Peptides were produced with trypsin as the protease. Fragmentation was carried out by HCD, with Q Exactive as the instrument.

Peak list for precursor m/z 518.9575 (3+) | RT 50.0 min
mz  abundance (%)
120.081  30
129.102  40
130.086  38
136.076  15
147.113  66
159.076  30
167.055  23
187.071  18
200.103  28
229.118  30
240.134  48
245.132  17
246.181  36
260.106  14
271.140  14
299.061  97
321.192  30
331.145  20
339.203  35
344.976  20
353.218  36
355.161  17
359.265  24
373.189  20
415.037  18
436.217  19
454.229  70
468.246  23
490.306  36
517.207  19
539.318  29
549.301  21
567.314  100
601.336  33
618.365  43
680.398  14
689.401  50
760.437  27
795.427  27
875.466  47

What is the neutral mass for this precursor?
Evaluating 3 × (m/z − 1.00728) gives 1553.851 Da.

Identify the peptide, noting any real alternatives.
1. [Gln->pyro-Glu]-QKVDLLDAAQMLVK (prob. 0.99)

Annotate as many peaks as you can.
{"147.113": "y1", "246.181": "y2", "359.265": "y3", "490.306": "y4", "618.365": "y5", "689.401": "y6", "760.437": "y7", "875.466": "y8", "240.134": "b2", "339.203": "b3", "454.229": "b4", "567.314": "b5", "680.398": "b6", "795.427": "b7", "129.102": "y1-H2O", "130.086": "y1-NH3", "601.336": "y5-NH3", "321.192": "b3-H2O", "436.217": "b4-H2O", "549.301": "b5-H2O", "539.318": "a5", "159.076": "int DA-CO", "187.071": "int DA", "200.103": "int AQ", "229.118": "int DL", "245.132": "int ML", "260.106": "int QM", "271.140": "int AAQ", "331.145": "int AQM", "373.189": "int QML"}

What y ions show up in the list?
y1, y2, y3, y4, y5, y6, y7 and y8.

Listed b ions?
b2, b3, b4, b5, b6 and b7.

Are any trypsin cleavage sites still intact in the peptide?
After K2; 1 in total.